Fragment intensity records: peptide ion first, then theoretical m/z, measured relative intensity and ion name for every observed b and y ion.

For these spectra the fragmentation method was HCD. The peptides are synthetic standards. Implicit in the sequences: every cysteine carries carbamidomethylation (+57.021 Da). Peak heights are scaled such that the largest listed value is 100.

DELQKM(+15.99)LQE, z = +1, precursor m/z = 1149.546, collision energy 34
Mz = 245.077 | height = 100 | label = b2
Mz = 276.119 | height = 5 | label = y2
Mz = 358.161 | height = 74 | label = b3
Mz = 486.219 | height = 44 | label = b4
Mz = 536.238 | height = 5 | label = y4
Mz = 614.314 | height = 21 | label = b5
Mz = 664.333 | height = 32 | label = y5
Mz = 761.350 | height = 42 | label = b6
Mz = 874.434 | height = 20 | label = b7
Mz = 905.476 | height = 4 | label = y7
Mz = 1002.492 | height = 8 | label = b8
Mz = 1034.519 | height = 2 | label = y8

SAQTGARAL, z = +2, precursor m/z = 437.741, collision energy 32
Mz = 132.102 | height = 5 | label = y1
Mz = 159.076 | height = 29 | label = b2
Mz = 203.139 | height = 3 | label = y2
Mz = 244.153 | height = 3 | label = y5++
Mz = 287.135 | height = 6 | label = b3
Mz = 294.677 | height = 2 | label = y6++
Mz = 358.706 | height = 1 | label = y7++
Mz = 359.240 | height = 9 | label = y3
Mz = 388.183 | height = 2 | label = b4
Mz = 430.277 | height = 10 | label = y4
Mz = 487.299 | height = 74 | label = y5
Mz = 588.346 | height = 100 | label = y6
Mz = 672.342 | height = 2 | label = b7
Mz = 716.405 | height = 36 | label = y7
Mz = 787.442 | height = 2 | label = y8

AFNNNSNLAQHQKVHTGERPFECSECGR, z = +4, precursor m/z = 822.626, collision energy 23
Mz = 219.113 | height = 52 | label = b2
Mz = 333.156 | height = 11 | label = b3
Mz = 447.199 | height = 20 | label = b4
Mz = 561.242 | height = 27 | label = b5
Mz = 574.576 | height = 10 | label = y14+++
Mz = 607.598 | height = 12 | label = y15+++
Mz = 649.274 | height = 13 | label = y10++
Mz = 738.669 | height = 12 | label = y18+++
Mz = 742.306 | height = 16 | label = y12++
Mz = 783.892 | height = 24 | label = b14++
Mz = 792.830 | height = 14 | label = y13++
Mz = 805.034 | height = 71 | label = y20+++
Mz = 842.729 | height = 27 | label = y21+++
Mz = 861.360 | height = 47 | label = y14++
Mz = 875.401 | height = 21 | label = b8
Mz = 880.743 | height = 38 | label = y22+++
Mz = 909.754 | height = 87 | label = y23+++
Mz = 910.894 | height = 23 | label = y15++
Mz = 947.768 | height = 69 | label = y24+++
Mz = 974.941 | height = 14 | label = y16++
Mz = 985.783 | height = 82 | label = y25+++
Mz = 1019.454 | height = 17 | label = b26+++
Mz = 1023.797 | height = 100 | label = y26+++